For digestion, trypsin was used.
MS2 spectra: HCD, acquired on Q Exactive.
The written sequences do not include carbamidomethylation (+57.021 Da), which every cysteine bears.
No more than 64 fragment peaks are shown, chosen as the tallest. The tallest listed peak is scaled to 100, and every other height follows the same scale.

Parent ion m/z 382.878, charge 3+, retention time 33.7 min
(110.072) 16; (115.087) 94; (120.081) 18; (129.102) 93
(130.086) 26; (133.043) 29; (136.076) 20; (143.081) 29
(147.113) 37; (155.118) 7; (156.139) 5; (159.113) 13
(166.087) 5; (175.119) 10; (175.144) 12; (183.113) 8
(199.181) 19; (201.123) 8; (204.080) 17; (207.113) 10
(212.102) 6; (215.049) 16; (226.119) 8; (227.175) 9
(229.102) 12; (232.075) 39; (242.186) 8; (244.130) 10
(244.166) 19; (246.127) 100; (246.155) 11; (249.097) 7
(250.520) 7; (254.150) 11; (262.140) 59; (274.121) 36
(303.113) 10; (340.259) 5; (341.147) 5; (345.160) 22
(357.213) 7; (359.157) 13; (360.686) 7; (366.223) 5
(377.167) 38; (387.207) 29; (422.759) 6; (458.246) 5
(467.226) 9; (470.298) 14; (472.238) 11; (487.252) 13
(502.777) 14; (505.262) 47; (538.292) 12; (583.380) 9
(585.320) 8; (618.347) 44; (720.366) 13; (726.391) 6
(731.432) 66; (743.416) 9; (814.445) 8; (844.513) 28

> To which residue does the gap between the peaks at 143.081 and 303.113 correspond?
The spacing of 160.032 matches cysteine (C) with carbamidomethylation, whose residue mass is 160.031.

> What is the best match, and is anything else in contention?
  AACLLIKDDK (99%)

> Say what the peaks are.
  115.09 a2
  129.10 y1-H2O
  130.09 y1-NH3
  133.04 immonium C(cam)
  143.08 b2
  147.11 y1
  199.18 internal LL-CO
  204.08 internal AC-CO
  227.18 internal LL
  232.08 internal AC
  242.19 internal IK
  244.13 y2-H2O
  246.13 internal CL-CO
  262.14 y2
  274.12 internal CL
  303.11 b3
  340.26 internal LLI
  345.16 internal ACL
  357.21 y6-H2O++
  359.16 y3-H2O
  366.22 y6++
  377.17 y3
  387.21 internal CLL
  422.76 y7++
  458.25 internal ACLL
  470.30 internal LIKD
  472.24 internal IKDD
  487.25 y4-H2O
  502.78 y8++
  505.26 y4
  538.29 y9++
  618.35 y5
  731.43 y6
  844.51 y7

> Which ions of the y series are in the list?
y1, y2, y3, y4, y5, y6, y7, y8 and y9.

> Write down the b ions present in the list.
b2 and b3.

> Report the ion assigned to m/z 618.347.
The ion y5 accounts for m/z 618.347: the last 5 residues (IKDDK), charge 1+.

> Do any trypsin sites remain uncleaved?
The enzyme failed to cut after K7, giving a count of 1.